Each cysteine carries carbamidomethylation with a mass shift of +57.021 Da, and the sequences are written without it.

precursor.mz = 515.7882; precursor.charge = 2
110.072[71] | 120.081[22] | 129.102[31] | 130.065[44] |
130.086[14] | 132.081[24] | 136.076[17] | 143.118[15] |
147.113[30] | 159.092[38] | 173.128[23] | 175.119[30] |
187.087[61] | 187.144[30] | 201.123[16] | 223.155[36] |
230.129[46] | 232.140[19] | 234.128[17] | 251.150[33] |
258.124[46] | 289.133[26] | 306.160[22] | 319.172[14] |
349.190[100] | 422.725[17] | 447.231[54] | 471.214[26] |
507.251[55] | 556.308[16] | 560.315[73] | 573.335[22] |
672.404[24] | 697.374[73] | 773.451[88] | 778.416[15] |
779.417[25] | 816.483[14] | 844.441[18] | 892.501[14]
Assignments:
129.102 y1-H2O
130.086 y1-NH3
147.113 y1
159.092 imm W
230.129 a2
258.124 b2
556.308 y5-NH3
573.335 y5
672.404 y6
773.451 y7
Likeliest peptide: AWTVQQGIK - 0.99
Modified residues: none
Elemental formula: C47H75N13O13
Monoisotopic mass: 1029.5607 Da
Precursor error: +1.1 ppm
Share of listed intensity explained: 26%
Bonds covered: 4 of 8
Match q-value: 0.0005
Protein: Obg-like ATPase 1 (A0A0F7SGJ1)
Location: 330-338
Species: Phaffia rhodozyma
Neutral mass: 1029.562 Da
Apparently also in the isolation window: WFHIQGSR (2+), giving y1 175.119, y3 319.172, y4 447.231, b3 471.214, y5 560.315, y6 697.374, y7 844.441

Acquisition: Source organism: Phaffia rhodozyma. The proteins underwent trypsin digestion. MS2 spectra: HCD, acquired on Q Exactive HF-X.